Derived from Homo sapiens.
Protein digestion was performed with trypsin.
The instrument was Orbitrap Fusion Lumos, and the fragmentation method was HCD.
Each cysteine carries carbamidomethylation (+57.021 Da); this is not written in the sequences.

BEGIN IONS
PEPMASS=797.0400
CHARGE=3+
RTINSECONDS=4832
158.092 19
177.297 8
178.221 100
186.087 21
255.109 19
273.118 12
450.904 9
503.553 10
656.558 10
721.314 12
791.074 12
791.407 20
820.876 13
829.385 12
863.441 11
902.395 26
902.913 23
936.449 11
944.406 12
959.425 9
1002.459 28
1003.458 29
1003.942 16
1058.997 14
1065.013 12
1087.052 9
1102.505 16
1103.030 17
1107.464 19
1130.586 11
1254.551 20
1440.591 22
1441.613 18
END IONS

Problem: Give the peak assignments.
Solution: 829.385: y6, 944.406: y7 +D, 1107.464: y8 +Y, 1254.551: y9 +F, 1440.591: y10 +W, 820.876: y12++ +SI, 902.395: y13++ +Y, 1002.459: y15++ +SI, 1058.997: y16++ +L, 1102.505: y17++ +S, 186.087: b2 +NA, 273.118: b3 +S, 255.109: b3-H2O, 158.092: a2

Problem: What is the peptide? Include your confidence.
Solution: NASLSIYSIWFYDKNDCHR
ID confidence: high, 99%